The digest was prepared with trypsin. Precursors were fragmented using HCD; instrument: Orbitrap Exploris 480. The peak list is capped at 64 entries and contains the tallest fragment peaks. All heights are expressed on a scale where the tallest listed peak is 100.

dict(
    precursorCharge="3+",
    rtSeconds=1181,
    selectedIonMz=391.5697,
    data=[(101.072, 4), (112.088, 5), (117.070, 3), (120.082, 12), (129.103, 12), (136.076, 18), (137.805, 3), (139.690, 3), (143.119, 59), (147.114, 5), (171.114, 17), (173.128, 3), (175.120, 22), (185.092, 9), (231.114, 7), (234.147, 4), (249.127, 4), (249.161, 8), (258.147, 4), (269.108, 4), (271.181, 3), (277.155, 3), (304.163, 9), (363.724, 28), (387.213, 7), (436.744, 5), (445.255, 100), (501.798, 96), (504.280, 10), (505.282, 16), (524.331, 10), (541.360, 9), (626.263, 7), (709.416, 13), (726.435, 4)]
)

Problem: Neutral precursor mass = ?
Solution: 1171.687 Da [(m/z − 1.00728) × 3].

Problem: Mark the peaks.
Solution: 101.072 imm(Q), 112.088 imm(R-NH3), 136.076 imm(Y), 143.119 a2+, 171.114 b2+, 175.120 y1+, 249.161 int. LY-CO, 271.181 y4++, 277.155 int. LY, 363.724 y6++, 436.744 y7-NH3++, 445.255 y7++, 501.798 y8++, 504.280 b5+, 524.331 y4-NH3+, 541.360 y4+, 709.416 y6-NH3+, 726.435 y6+

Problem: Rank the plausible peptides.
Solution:
1) GLLYGQPLRR	99%

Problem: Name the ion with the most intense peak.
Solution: m/z 445.255 = y7++; the last 7 residues (YGQPLRR), charge 2+.

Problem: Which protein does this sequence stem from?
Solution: DUF7680 domain-containing protein (SAMN02745219_00715, A0A1M6CPZ3, Desulfofundulus thermosubterraneus), residues 72 to 81.